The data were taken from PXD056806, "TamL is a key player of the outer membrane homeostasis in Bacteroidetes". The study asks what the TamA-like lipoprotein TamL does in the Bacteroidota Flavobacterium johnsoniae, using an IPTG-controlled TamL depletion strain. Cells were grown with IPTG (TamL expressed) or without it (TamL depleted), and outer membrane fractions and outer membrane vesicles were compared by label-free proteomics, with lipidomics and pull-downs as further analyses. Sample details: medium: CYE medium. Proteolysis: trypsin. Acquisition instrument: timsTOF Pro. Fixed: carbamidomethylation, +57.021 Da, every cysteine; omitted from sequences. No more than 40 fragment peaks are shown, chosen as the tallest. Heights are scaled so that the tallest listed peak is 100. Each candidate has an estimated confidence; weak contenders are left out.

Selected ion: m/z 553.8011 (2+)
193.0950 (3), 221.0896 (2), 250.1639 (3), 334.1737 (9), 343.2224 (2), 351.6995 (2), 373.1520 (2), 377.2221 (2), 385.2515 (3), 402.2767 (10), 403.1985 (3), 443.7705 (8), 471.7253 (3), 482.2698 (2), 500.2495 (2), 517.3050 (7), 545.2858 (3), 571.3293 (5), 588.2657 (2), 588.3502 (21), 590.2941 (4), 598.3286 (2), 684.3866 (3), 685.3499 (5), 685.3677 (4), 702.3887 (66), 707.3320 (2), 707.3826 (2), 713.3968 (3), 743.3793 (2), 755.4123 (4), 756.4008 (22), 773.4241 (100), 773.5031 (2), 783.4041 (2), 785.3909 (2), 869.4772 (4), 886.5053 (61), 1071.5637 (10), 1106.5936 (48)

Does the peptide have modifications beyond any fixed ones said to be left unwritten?
Negative.

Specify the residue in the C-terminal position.
Residue: arginine (R).

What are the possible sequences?
GYLANADKVR (prob. 99%)

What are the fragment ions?
193.0950 [a2]; 221.0896 [b2]; 334.1737 [b3]; 351.6995 [y6++]; 385.2515 [y3-NH3]; 402.2767 [y3]; 517.3050 [y4]; 545.2858 [p-NH3++]; 571.3293 [y5-NH3]; 588.3502 [y5]; 590.2941 [b6]; 684.3866 [y6-H2O]; 685.3677 [y6-NH3]; 702.3887 [y6]; 755.4123 [y7-H2O]; 756.4008 [y7-NH3]; 773.4241 [y7]; 869.4772 [y8-NH3]; 886.5053 [y8]; 1106.5936 [p]

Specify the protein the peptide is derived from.
Iron complex outermembrane recepter protein (SAMN05444388_113106, A0A1M5UDH3), residues 668 to 677; it is shared, with other genes numbering 1.

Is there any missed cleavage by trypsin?
1 missed: after K8.

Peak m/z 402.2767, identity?
The annotation at m/z 402.2767 is y3, which stands for the last 3 residues (KVR), charge 1+.

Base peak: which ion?
For m/z 773.4241, the assignment is y7: the last 7 residues (ANADKVR), charge 1+.